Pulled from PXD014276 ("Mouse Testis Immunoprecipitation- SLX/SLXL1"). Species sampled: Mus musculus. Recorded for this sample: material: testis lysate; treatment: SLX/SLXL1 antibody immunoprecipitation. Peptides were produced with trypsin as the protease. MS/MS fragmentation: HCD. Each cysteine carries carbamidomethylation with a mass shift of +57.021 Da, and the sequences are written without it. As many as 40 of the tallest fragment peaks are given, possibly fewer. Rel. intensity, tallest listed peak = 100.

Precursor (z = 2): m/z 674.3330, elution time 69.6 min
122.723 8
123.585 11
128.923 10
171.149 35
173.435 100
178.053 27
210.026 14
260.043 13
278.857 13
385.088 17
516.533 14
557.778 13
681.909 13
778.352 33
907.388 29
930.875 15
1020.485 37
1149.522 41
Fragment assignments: 171.149 -> a2, 778.352 -> y6, 907.388 -> y7, 1020.485 -> y8, 1149.522 -> y9
Potential peptides:
* VVELEDCVTQR	90%
Mass error: +1.1 ppm
Cleavages seen: 4 of 10
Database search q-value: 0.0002
Protein: Golgin subfamily A member 4 (Golga4, Q91VW5)
Protein positions: 1542-1552
Precursor neutral mass: 1346.651 Da
Order not fixed by the main ion series: D6-R11